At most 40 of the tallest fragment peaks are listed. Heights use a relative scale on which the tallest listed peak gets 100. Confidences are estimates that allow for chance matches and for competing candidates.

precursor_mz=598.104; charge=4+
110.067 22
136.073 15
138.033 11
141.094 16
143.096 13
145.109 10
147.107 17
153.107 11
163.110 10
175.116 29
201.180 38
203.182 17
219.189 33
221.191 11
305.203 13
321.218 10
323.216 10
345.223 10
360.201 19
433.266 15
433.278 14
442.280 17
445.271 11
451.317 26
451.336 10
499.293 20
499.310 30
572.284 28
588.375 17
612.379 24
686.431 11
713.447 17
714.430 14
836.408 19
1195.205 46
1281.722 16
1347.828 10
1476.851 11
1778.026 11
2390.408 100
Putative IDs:
* (+304.21)-VREPK(+304.21)EETVTLGPAVR | 90%
Calculated monoisotopic mass: 2388.3950 Da; Intensity explained: 23%; Cleavages seen: 7 of 15; Protein match: 40S ribosomal protein S14 (Ahy_A03g010432, A0A444YJM4); Protein positions: 6-21; Residues the ladder does not order: V1-E6, T8-T10, A14-V15
Marked peaks:
175.116,y_1
345.223,y_3
442.280,y_4
499.293,y_5
612.379,y_6
1195.205,precursor^2
1347.828,b_6
1476.851,b_7
1778.026,b_10

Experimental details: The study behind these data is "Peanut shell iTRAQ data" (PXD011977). Derived from Arachis hypogaea. Experimental condition: run type: fraction series; material: shell; extract: high-pH reversed-phase peptide fraction; itraq channels: mixed treatment conditions. Peptides were produced with trypsin as the protease. The instrument in this experiment was TripleTOF 5600.